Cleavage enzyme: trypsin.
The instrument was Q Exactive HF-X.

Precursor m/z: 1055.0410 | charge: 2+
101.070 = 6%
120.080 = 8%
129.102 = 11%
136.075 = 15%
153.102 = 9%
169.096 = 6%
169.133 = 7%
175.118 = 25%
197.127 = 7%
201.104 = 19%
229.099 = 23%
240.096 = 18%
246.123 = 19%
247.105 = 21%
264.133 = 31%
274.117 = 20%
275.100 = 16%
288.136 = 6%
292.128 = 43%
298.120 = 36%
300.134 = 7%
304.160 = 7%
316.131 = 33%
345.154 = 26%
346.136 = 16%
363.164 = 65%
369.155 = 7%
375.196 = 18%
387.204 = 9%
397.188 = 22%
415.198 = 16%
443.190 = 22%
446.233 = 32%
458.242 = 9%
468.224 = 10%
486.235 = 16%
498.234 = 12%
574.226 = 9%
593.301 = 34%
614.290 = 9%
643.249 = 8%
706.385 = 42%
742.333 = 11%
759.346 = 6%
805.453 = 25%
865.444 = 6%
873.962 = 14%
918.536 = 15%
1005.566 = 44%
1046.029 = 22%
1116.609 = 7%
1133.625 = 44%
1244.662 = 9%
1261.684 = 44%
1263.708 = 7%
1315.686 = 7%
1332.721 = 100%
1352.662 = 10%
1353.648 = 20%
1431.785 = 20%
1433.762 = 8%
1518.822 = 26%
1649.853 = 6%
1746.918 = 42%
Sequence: QYAPMSVAQQSLVLFAAER
Est. probability: 0.99
Calculated mass: 2108.0725 Da
Precursor error: -2.4 ppm
Bonds covered: 17 of 18
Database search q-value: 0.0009
Precursor neutral mass: 2108.067 Da
Marked peaks:
1332.721,y12
363.164,b3
1261.684,y11
1133.625,y10
1005.566,y9
292.128,b2
1746.918,y16
706.385,y6
298.120,PMS-H2O internal
593.301,y5
316.131,PMS internal
446.233,y4
264.133,a2
345.154,b3-H2O
1518.822,y14
175.118,y1
805.453,y7
229.099,PM internal
443.190,b4-NH3
1046.029,parent-H2O²⁺
274.117,b2-H2O
1431.785,y13
201.104,PM-CO internal
375.196,y3
415.198,PMSV internal
275.100,b2-NH3
346.136,b3-NH3
486.235,PMSVA internal
918.536,y8
136.075,immonium Y
873.962,y16²⁺
614.290,PMSVAQ internal
574.226,b5-NH3
1244.662,y11-NH3
120.080,immonium F
1116.609,y10-NH3
300.134,APM internal
1315.686,y12-NH3
304.160,y2
101.070,a1
169.096,AP internal
1649.853,y15
865.444,y16-NH3²⁺
759.346,b7-H2O